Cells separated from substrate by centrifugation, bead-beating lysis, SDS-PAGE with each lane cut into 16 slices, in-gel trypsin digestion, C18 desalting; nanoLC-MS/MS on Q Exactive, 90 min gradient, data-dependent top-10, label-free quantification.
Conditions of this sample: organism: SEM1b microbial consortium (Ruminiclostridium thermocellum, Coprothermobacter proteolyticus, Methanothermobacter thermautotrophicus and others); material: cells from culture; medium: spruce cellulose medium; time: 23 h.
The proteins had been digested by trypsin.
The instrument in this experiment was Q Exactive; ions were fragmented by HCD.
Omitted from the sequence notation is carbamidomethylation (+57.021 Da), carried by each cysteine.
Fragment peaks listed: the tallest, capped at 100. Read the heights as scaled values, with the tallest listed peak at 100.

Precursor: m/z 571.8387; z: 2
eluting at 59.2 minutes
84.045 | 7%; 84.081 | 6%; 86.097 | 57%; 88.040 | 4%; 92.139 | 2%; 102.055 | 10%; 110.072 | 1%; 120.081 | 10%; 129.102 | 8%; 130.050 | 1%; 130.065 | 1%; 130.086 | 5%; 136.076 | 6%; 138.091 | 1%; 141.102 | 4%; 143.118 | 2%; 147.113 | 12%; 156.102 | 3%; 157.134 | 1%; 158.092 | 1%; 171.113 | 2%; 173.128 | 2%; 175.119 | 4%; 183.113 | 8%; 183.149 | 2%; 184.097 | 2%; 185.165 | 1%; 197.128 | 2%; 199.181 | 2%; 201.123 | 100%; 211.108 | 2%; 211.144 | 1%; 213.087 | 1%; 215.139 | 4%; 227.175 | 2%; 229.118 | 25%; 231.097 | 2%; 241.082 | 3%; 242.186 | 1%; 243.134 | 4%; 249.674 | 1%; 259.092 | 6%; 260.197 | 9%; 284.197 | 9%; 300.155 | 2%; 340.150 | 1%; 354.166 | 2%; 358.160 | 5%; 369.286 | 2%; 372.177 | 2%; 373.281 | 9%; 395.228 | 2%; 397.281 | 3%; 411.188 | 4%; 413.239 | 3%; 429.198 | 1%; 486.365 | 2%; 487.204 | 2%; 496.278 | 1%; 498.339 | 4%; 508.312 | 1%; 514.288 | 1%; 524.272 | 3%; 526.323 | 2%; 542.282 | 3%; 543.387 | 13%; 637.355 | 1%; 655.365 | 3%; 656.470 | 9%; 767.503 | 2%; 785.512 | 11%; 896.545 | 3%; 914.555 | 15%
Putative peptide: DLEELGLLLK
Confidence: very high, 99%
Mods: none; Precursor mass error: +3.0 ppm; Bond coverage: 8 of 9; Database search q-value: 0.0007; Protein match: Valine--tRNA ligase (valS, A3DC83); Species: Acetivibrio thermocellus; Measured neutral mass: 1141.663 Da; Order taken from the database: D1-L2
Fragment matches: a2+ = 201.123, imm(L/I) = 86.097, b2+ = 229.118, y8+ = 914.555, y5+ = 543.387, y1+ = 147.113, y7+ = 785.512, imm(E) = 102.055, y2+ = 260.197, y6+ = 656.470, internal LGL = 284.197, y3+ = 373.281, y1-H2O+ = 129.102, imm(E-H2O) = 84.045, imm(K-NH3) = 84.081, internal EE = 259.092, b3+ = 358.160, y1-NH3+ = 130.086, a1+ = 88.040, internal LE = 243.134, internal LE-CO = 215.139, internal LGLL = 397.281, y8-H2O+ = 896.545, internal EE-H2O = 241.082, internal ELGL = 413.239, y4+ = 486.365, internal LG = 171.113, internal LG-CO = 143.118, internal LEE-H2O = 354.166, internal LL-CO = 199.181, y7-H2O+ = 767.503, internal ELG = 300.155, internal LL = 227.175, internal LEE = 372.177, internal EE-CO = 231.097, b4+ = 487.204, b2-H2O+ = 211.108, internal EELG = 429.198, b3-H2O+ = 340.150, y2-H2O+ = 242.186